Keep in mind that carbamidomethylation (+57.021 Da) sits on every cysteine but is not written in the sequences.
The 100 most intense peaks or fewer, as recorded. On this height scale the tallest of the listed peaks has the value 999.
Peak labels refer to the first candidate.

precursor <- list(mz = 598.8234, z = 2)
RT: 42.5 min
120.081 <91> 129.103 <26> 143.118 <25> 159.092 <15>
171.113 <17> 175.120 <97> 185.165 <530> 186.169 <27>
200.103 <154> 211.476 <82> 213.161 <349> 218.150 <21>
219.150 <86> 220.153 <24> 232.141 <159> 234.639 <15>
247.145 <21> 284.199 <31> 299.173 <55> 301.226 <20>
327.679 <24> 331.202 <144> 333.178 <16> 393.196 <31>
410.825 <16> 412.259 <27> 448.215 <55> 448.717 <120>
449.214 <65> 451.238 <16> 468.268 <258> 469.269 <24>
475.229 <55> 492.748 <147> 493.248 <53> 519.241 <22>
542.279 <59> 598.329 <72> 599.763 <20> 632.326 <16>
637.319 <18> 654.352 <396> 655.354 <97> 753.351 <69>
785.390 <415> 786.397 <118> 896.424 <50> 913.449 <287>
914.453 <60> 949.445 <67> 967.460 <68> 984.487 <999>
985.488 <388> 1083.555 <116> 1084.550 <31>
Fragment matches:
143.118  int(VA-CO)
159.092  immonium W
171.113  int(VA)
175.120  y1+
185.165  a2+
186.169  a2+ iso1
200.103  int(AQ)
213.161  b2+
232.141  y2+
284.199  b3+
299.173  int(VAQ)
327.679  y5++
393.196  y6++
412.259  b4+
448.717  y7-NH3++
449.214  y7-NH3++ iso1
451.238  y4-NH3+
468.268  y4+
469.269  y4+ iso1
492.748  y8++
493.248  y8++ iso1
542.279  y9++
637.319  y5-NH3+
654.352  y5+
655.354  y5+ iso1
785.390  y6+
786.397  y6+ iso1
896.424  y7-NH3+
913.449  y7+
914.453  y7+ iso1
967.460  y8-NH3+
984.487  y8+
985.488  y8+ iso1
1083.555  y9+
1084.550  y9+ iso1
Candidate: IVAQMWHVGR
Assignment confidence: almost certain, 99%
Chemical formula: C54H85N17O12S
Bond coverage: 8 of 9
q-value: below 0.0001
Organism: Brucella abortus
Measured neutral mass: 1195.632 Da
Order not fixed by the main ion series: H7-V8

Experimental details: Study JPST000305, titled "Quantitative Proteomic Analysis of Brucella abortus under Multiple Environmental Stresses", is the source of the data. Biological source: Brucella abortus. Recorded for this sample: strain: 104-M; material: cells. Digestion enzyme: trypsin. Spectrometer: Q Exactive.